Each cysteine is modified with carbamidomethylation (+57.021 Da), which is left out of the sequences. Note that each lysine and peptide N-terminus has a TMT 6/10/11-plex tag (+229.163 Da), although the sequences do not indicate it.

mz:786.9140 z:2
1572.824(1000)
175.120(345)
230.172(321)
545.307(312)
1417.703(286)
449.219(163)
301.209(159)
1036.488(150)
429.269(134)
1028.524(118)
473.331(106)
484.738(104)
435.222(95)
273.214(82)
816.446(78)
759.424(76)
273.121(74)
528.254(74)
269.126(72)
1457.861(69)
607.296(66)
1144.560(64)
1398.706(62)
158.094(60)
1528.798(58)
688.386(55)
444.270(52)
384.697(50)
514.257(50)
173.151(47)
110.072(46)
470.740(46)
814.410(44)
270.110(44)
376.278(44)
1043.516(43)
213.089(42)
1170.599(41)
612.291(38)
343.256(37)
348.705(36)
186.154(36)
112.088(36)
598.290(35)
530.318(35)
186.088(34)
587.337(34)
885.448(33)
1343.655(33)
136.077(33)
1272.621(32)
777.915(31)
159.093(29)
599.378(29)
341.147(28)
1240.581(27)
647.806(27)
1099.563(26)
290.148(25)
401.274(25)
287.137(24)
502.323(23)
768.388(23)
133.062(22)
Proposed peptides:
1. AQTGTAGPDAAIDR | 99%
Mods: only the fixed ones
Monoisotopic mass: 1571.8106 Da
Bonds covered: 12 of 13
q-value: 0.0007
Protein's organism: Cupriavidus necator
Termini: one end was not made by the enzyme
Assigned peaks:
precursor 1572.824
y1 175.120
whole tag 230.172
y5 545.307
b1 301.209
b2 429.269
b9 1028.524
a1 273.214
b7 816.446
b6 759.424
y2-NH3 273.121
internal QTG-H2O 269.126
y12 1144.560
b13 1398.706
y1-NH3 158.094
b5 688.386
y8 814.410
internal GPD 270.110
y11 1043.516
b11 1170.599
imm(R-NH3) 112.088
b3 530.318
b4 587.337
y9 885.448
y13 1272.621
precursor-H2O++ 777.915
internal AGPD 341.147
b10 1099.563
y2 290.148
a2 401.274
internal QTG 287.137
a3 502.323

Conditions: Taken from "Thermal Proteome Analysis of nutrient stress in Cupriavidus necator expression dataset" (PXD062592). Organism(s): Cupriavidus necator H16. Recorded for this sample: strain: H16; material: cells. Proteins were subjected to digestion with trypsin. Data were collected on Q Exactive. The peak lists were processed by MaxQuant, which moves fragments of known charge to their 1+ m/z.